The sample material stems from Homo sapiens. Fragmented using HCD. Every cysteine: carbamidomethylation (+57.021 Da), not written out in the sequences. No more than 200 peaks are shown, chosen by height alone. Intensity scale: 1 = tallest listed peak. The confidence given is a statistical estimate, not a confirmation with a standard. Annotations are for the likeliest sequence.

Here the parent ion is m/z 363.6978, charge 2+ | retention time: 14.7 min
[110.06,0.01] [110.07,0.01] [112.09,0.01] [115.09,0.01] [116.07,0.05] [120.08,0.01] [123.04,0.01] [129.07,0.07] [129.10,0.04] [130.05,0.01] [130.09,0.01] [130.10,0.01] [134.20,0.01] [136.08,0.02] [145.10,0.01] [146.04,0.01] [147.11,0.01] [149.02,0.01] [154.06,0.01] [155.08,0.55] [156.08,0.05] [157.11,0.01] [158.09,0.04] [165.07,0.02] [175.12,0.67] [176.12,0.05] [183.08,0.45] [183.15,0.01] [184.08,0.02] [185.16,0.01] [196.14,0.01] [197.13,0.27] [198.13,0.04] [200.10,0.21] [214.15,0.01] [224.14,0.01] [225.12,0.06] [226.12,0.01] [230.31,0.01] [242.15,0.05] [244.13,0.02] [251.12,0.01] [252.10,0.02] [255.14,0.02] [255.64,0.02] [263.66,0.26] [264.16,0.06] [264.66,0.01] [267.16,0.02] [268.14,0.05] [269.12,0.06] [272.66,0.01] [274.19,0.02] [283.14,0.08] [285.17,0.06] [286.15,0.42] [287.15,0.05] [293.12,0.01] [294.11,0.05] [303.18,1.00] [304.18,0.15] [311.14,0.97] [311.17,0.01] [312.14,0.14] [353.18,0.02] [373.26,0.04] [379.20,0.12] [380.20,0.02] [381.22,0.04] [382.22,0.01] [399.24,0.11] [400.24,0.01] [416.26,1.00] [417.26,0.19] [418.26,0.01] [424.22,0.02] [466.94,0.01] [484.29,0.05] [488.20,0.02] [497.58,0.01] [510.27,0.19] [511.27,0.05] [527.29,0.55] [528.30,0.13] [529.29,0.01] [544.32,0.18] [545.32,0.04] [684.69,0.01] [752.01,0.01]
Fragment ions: 175.12 y1 +R; 303.18 y2 +Q; 416.26 y3 +L; 544.32 y4 +Q; 272.66 y4²⁺; 183.08 b2 +[Gln->pyro-Glu]-QA; 311.14 b3 +Q; 424.22 b4 +L; 157.11 y1-H2O; 158.09 y1-NH3; 285.17 y2-H2O; 286.15 y2-NH3; 399.24 y3-NH3; 527.29 y4-NH3; 165.07 b2-H2O; 293.12 b3-H2O; 294.11 b3-NH3; 155.08 a2; 283.14 a3; 200.10 int(AQ); 214.15 int(QL-CO); 242.15 int(QL); 112.09 immonium R-NH3; 156.08 a2 iso1; 176.12 y1 iso1; 184.08 b2 iso1; 287.15 y2-NH3 iso1; 304.18 y2 iso1; 312.14 b3 iso1; 400.24 y3-NH3 iso1; 417.26 y3 iso1; 418.26 y3 iso2; 528.30 y4-NH3 iso1; 545.32 y4 iso1
Potential peptides:
1. [Gln->pyro-Glu]-QAQLQR, 85%
2. [Gln->pyro-Glu]-QAQIQR, 10%
The I/L forms fit the peaks equally well.
PTMs: cyclisation to pyroglutamate on the N-terminus
Chemical formula: C30H51N11O10
Theoretical neutral mass: 725.3820 Da
Mass error: -1.4 ppm
Bonds covered: 4 of 5
Observed mass: 725.381 Da
Residues whose order the peaks leave open: Q1-A2